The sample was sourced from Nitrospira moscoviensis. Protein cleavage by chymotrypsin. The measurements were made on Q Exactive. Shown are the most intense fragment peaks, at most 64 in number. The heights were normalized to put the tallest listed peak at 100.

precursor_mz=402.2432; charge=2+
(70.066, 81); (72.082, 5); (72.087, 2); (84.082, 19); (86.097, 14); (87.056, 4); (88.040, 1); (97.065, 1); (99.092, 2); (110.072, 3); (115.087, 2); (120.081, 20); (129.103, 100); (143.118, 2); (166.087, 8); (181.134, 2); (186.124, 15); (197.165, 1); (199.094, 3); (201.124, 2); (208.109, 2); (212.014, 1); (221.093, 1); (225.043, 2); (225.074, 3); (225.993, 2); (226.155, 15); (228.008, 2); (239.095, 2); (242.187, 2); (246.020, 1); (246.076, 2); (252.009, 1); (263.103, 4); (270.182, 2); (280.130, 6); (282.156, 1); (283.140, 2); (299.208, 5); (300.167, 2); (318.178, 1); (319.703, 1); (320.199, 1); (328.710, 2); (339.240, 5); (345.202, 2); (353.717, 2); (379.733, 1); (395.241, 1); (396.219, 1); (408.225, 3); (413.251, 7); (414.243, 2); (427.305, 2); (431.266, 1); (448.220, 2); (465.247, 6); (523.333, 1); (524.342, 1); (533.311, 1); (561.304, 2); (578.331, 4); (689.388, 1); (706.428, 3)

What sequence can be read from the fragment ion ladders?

Charge 2+ and m/z 402.2432 put the neutral mass of the precursor at 802.472 Da.

Stepping through the y ions from the C-terminus, beginning from water plus a proton (19.018):
y1 166.087: +147.069 = F
y2 280.130: +114.043 = N
y3 408.225: +128.095 = K
y4 465.247: +57.022 = G
y5 578.331: +113.084 = L/I
y6 706.428: +128.097 = K
How far from the last y ion to MH+? 97.05 = P

Reading from the N-terminal end, the b series starts at a proton (1.007):
b2 226.155: +225.148 = possibly K + P (order not shown)
b3 339.240: +113.085 = L/I

PKIGKNF, calculated mass 802.470 Da, is the peptide that was matched. The mass differences alone cannot distinguish L from I.

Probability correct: 99%
Peaks accounted for:
y1: 166.087
y2: 280.130
y3: 408.225
y4: 465.247
y5: 578.331
y6: 706.428
y6++: 353.717
b2: 226.155
b3: 339.240
b6++: 319.703
y2-NH3: 263.103
y4-NH3: 448.220
y5-NH3: 561.304
y6-NH3++: 345.202
internal-GK: 186.124
internal-KI: 242.187
internal-KIG: 299.208
internal-GKN: 300.167
internal-IGKN: 413.251
internal-KIGK: 427.305
imm(P): 70.066
imm(K-NH3): 84.082
imm(L/I): 86.097
imm(N): 87.056
imm(F): 120.081